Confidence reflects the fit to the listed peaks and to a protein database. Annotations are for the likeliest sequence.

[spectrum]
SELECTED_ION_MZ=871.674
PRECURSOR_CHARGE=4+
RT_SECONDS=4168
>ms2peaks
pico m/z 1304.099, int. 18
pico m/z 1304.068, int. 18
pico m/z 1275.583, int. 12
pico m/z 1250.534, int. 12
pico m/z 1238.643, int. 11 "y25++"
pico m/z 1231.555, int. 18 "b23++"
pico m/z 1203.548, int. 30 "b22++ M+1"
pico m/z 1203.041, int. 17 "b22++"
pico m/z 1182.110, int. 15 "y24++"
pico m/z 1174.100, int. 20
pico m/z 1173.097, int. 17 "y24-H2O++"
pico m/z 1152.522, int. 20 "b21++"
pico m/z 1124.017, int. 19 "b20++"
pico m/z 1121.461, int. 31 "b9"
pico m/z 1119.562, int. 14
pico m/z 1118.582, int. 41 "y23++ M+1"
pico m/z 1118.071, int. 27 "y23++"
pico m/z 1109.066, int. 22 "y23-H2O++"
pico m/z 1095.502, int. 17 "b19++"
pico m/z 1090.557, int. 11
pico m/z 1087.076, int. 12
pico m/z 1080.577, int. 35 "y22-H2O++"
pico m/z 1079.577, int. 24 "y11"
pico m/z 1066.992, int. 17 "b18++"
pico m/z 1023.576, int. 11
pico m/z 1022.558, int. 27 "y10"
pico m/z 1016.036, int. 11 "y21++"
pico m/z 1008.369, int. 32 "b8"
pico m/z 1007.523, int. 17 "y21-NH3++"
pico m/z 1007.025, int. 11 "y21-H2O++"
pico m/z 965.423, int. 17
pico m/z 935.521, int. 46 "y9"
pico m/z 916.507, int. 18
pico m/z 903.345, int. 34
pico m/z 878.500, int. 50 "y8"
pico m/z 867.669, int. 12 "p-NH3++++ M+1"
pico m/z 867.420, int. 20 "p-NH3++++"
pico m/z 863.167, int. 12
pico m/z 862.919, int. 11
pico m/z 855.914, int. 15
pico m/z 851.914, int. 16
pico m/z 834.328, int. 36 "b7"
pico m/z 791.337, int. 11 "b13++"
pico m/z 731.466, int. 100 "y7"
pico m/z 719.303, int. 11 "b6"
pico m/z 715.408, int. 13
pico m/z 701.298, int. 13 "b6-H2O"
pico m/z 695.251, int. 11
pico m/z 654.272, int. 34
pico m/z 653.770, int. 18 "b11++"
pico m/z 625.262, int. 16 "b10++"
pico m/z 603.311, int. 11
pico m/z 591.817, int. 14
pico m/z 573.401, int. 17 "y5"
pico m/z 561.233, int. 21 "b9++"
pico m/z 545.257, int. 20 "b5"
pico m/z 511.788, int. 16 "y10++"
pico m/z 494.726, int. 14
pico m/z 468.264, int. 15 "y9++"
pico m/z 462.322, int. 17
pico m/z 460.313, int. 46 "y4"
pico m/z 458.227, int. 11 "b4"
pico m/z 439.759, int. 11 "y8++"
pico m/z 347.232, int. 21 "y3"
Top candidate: KEAESC(pam)DC(pam)LQGFQLTHSLGGGTGSGM(ox)GTLLISK
Reliability: uncertain
Other contenders: KEAESC(pam)DC(pam)LQGFQLTHSLGGGTGSGM(ox)GTLLLSK (uncertain)
Neutral mass: 3482.667 Da

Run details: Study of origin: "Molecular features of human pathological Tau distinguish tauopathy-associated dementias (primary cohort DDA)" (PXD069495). Material from Homo sapiens was analysed. Experimental condition: material: cerebral cortex; clinical group: chronic traumatic encephalopathy; extract: sarkosyl-insoluble fraction. The digesting enzyme was trypsin. Measured on timsTOF Pro.